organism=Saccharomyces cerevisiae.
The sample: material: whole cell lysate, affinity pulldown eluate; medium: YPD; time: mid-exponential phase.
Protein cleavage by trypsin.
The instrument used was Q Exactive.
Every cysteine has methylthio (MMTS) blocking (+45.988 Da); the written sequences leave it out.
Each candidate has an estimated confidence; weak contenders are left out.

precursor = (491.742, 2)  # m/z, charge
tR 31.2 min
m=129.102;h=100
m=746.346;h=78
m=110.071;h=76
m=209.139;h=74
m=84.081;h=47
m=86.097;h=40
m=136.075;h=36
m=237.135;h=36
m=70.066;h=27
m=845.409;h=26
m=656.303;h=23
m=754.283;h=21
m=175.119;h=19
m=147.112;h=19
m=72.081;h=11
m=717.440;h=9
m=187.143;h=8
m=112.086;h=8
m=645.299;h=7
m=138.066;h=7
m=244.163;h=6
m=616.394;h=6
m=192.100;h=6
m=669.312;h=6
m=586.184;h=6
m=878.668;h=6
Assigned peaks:
- immonium V, 72.08
- immonium H, 110.07
- immonium R-17, 112.09
- immonium Y, 136.08
- y1, 175.12
- a2, 209.14
- b2, 237.14
- b6, 645.30
- y6, 746.35
- y7, 845.41
Leading candidate: HVTSYGYR
ID confidence: 99%
PTMs: none
Monoisotopic mass: 981.4668 Da
Explained intensity: 52%
Backbone bonds with an ion: 4 of 7
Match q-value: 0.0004
Precursor neutral mass: 981.469 Da
Order not shown by the fragments: T3-G6